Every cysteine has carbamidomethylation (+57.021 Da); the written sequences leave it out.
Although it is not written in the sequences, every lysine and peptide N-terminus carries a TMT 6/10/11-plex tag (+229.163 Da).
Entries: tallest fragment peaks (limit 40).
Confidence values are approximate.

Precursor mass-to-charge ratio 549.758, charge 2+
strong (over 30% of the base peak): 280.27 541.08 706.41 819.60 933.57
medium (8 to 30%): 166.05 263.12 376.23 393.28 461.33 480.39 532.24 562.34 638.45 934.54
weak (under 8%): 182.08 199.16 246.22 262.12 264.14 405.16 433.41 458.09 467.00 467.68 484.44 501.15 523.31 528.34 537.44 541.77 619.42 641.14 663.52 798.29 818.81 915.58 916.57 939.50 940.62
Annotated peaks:
y1 +M[Oxidation]	166.05
y2 +N	280.27
y3 +L	393.28
y4 +S	480.39
y5 +G	537.44
y6 +T	638.45
y7 +C	798.29
b2 +AC	461.33
b3 +T	562.34
b4 +G	619.42
b5 +S	706.41
b6 +L	819.60
b7 +N	933.57
y2-H2O	262.12
y2-NH3	263.12
y3-NH3	376.23
b7-H2O	915.58
b7-NH3	916.57
a2	433.41
parent-H2O 2+	541.08
b7 iso1	934.54
Candidate sequences:
1. ACTGSLNM[Oxidation] (confidence 99%)
Modifications: oxidation on M8
Formula: C40[13C]4H76N11[15N]O16S2
Monoisotopic mass: 1097.5048 Da
Share of listed intensity explained: 85%
From protein: PDZ and LIM domain protein 5 (Pdlim5, Q8CI51)
Residues: 72-79
Organism: Mus musculus

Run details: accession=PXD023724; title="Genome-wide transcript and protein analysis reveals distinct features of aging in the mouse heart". The sample analysed here came from Mus musculus. Recorded for this sample: strain: Diversity Outbred; material: heart; mixed in run: 10 mice of ages 6, 12 and 18 months, both sexes. Digestion: trypsin. Fragment spectra were generated by CID and measured on Orbitrap Fusion. MS2 resolution: low (0.5 m/z tolerance).